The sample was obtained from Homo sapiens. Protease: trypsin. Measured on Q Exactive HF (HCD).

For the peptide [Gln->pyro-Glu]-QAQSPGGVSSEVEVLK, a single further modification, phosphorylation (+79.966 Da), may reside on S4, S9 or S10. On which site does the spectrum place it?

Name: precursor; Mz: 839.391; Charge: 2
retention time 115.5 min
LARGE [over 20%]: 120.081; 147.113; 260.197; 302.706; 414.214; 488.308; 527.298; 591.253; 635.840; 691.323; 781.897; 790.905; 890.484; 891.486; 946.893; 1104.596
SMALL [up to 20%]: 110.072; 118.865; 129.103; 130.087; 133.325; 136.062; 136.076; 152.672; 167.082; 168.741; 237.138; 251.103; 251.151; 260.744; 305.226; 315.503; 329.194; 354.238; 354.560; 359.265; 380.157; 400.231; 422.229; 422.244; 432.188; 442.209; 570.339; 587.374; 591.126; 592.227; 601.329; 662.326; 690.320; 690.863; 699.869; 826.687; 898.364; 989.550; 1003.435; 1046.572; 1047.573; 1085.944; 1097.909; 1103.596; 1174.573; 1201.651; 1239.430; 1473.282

The site is S4: [Gln->pyro-Glu]-QAQS[Phospho]PGGVSSEVEVLK. y8 at 890.484, y10 at 1046.572 and y11 at 1103.596 will fit S4 but will not fit S9. Checked against y8 at 890.484, y10 at 1046.572 and y11 at 1103.596: S4 fits, no fit for S10.

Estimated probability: 99%
Fragment assignments:
m/z 129.103: y1-H2O
m/z 130.087: y1-NH3
m/z 147.113: y1
m/z 260.197: y2
m/z 359.265: y3
m/z 380.157: b4-H3PO4
m/z 488.308: y4
m/z 587.374: y5
m/z 591.253: b7-H3PO4
m/z 690.320: b8-H3PO4
m/z 890.484: y8
m/z 989.550: y9
m/z 1046.572: y10
m/z 1047.573: y10 isotope
m/z 1103.596: y11
m/z 1104.596: y11 isotope